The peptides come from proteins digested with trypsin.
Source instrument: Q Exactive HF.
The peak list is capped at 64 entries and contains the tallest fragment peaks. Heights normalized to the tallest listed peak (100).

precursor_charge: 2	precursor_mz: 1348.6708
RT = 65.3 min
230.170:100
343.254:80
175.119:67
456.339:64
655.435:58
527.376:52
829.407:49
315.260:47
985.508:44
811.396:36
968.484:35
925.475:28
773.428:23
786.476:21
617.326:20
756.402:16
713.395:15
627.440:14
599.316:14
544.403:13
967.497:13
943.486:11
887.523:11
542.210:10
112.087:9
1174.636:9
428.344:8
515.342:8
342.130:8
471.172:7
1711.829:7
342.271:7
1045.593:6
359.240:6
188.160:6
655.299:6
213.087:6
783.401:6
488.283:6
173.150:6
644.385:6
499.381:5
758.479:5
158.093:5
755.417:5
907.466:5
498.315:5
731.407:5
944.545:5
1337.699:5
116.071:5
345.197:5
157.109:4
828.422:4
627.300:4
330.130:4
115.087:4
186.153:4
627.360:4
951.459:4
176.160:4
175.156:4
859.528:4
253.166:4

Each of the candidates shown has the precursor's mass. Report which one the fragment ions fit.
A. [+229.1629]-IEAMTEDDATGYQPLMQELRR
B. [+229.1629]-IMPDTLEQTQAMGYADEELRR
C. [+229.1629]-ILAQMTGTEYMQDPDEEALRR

Candidate C.

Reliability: 99%
Fragment assignments:
m/z 230.17: whole tag
m/z 343.25: b1
m/z 175.12: y1
m/z 456.34: b2
m/z 655.44: b4
m/z 527.38: b3
m/z 315.26: a1
m/z 985.51: y8
m/z 968.48: y8-17
m/z 773.43: y6
m/z 786.48: b5
m/z 756.40: y6-17
m/z 627.44: a4
m/z 967.50: y8-18
m/z 887.52: b6
m/z 542.21: PDEEA internal
m/z 112.09: imm. R-17
m/z 1174.64: b9
m/z 428.34: a2
m/z 515.34: y4
m/z 342.13: PDE internal
m/z 471.17: PDEE internal
m/z 1711.83: b13
m/z 1045.59: b8
m/z 213.09: DP internal
m/z 644.39: y5
m/z 499.38: a3
m/z 758.48: a5
m/z 158.09: y1-17
m/z 755.42: y6-18
m/z 498.32: y4-17
m/z 944.55: b7
m/z 1337.70: b10
m/z 157.11: y1-18
m/z 330.13: EEA internal
m/z 627.36: y5-17
m/z 859.53: a6